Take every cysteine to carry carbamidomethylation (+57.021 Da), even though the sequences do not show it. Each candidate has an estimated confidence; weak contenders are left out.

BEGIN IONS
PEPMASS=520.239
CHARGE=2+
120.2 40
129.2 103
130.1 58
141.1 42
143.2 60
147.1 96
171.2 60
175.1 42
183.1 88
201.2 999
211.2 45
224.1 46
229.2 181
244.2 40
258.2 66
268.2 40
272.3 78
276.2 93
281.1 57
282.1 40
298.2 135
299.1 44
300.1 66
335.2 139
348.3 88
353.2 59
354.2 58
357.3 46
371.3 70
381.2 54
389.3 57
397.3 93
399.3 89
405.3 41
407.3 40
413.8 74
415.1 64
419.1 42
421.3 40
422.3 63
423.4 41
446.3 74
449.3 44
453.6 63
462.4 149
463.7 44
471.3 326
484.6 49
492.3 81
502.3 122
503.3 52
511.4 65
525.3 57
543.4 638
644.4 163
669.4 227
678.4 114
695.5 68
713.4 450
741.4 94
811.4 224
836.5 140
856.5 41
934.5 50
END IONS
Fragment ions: 129.2: y1-H2O, 147.1: y1, 201.2: a2, 211.2: b2-H2O, 229.2: b2, 258.2: y2-H2O, 272.3: y5++, 276.2: y2, 298.2: b3-H3PO4, 357.3: y7-H3PO4++, 371.3: y3-H2O, 389.3: y3, 397.3: y7-H2O++, 399.3: b4-H3PO4, 413.8: y8-H3PO4++, 446.3: y4, 471.3: precursor-H3PO4++, 511.4: precursor-H2O++, 525.3: y5-H2O, 543.4: y5, 644.4: y6, 713.4: y7-H3PO4, 811.4: y7
Sequences that fit: {"DLS(+79.97)TPGLEK": "fairly high", "DLST(+79.97)PGLEK": "very low"}
The doubt is over which residue is modified.
Chemical formula: C41H71N10O19P; Monoisotopic mass: 1038.4635 Da; Observed mass: 1038.463 Da

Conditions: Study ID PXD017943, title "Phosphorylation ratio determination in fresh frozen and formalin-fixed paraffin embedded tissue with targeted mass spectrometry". The analysed material came from Homo sapiens. Recorded for this sample: material: formalin-fixed paraffin-embedded brain tissue; clinical group: glioblastoma multiforme. Instrument used: Orbitrap Fusion Lumos. Fragment tolerance: 0.5 m/z.